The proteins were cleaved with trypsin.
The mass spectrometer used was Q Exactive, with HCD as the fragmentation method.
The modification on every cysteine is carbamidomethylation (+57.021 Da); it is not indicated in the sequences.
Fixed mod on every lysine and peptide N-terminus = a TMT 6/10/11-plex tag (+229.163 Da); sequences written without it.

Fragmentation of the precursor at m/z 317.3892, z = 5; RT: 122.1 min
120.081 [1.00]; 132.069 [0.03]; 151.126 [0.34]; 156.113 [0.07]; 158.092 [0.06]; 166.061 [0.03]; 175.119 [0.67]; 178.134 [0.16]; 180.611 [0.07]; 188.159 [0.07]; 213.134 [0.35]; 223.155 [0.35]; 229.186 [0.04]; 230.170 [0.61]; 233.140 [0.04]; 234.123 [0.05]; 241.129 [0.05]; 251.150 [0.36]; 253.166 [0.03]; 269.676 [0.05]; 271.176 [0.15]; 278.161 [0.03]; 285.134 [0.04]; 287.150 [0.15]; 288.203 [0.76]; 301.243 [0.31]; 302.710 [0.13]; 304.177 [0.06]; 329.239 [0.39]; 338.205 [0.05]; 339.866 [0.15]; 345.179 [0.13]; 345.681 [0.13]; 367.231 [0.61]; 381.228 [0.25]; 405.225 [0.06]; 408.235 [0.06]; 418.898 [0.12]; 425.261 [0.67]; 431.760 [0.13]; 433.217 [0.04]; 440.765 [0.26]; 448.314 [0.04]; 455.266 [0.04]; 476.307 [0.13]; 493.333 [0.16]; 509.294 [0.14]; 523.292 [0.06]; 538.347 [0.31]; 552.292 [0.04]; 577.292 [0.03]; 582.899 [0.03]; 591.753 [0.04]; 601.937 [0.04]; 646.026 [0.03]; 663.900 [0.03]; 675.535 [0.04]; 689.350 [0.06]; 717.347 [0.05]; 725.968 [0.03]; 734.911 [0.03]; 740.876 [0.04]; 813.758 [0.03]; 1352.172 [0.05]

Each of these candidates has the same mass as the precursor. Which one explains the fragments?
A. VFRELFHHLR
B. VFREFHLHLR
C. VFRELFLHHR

B, that is, VFREFHLHLR. Tally of matched b and y ions: 8 for A, 12 for B and 5 for C.

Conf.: 99%
Fragment ions: 120.081 imm F | 158.092 y1-NH3 | 175.119 y1 | 213.134 y3++ | 223.155 int HL-CO | 230.170 whole tag | 251.150 int HL | 269.676 y4++ | 271.176 y2-NH3 | 285.134 int FH | 288.203 y2 | 301.243 a1 | 304.177 int FR | 329.239 b1 | 338.205 y5++ | 381.228 b4++ | 408.235 y3-NH3 | 418.898 y9+++ | 425.261 y3 | 433.217 int FRE | 448.314 a2 | 476.307 b2 | 523.292 b6++ | 538.347 y4